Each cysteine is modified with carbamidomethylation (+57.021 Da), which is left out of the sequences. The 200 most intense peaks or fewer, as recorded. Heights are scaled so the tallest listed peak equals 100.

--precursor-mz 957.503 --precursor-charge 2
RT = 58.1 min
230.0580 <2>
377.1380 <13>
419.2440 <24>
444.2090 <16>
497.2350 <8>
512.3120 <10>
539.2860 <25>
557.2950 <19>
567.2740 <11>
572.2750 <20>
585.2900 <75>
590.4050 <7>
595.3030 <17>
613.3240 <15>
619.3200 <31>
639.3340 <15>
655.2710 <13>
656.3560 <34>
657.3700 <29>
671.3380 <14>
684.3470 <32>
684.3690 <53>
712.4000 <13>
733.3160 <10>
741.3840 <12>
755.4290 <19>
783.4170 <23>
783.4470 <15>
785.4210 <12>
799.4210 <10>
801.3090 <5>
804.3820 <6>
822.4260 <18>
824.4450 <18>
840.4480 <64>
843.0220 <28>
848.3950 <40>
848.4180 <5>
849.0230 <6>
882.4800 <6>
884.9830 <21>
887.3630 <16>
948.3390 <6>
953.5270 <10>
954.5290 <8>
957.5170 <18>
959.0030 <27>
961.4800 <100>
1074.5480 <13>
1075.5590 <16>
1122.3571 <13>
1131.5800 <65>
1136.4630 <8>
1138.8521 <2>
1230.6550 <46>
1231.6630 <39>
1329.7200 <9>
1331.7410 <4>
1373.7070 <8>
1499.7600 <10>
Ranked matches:
#1 AVGDELVVGLINDAEIMR 90%
PTMs: none
Elemental formula: C82H140N22O28S
Cleavages seen: 8 of 17
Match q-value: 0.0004
Taxon: Chlamydomonas reinhardtii
Labelled peaks:
ion	m/z
y3	419.2440
y10-H2O 2+	557.2950
b6-H2O	567.2740
b6	585.2900
y5	619.3200
y12-H2O 2+	656.3560
b7	684.3470
a8	755.4290
b8	783.4170
b9-H2O	822.4260
b9	840.4480
y7	848.3950
b10	953.5270
b10 M+1	954.5290
y8	961.4800
y9	1074.5480
y9 M+1	1075.5590
y10	1131.5800
y11	1230.6550
y11 M+1	1231.6630
y12	1329.7200

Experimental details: The specimen is from Chlamydomonas reinhardtii. Sample conditions: material: purified mitochondria; extract: immunoprecipitation eluate. Proteolysis was carried out with trypsin. The spectra were recorded on Q Exactive.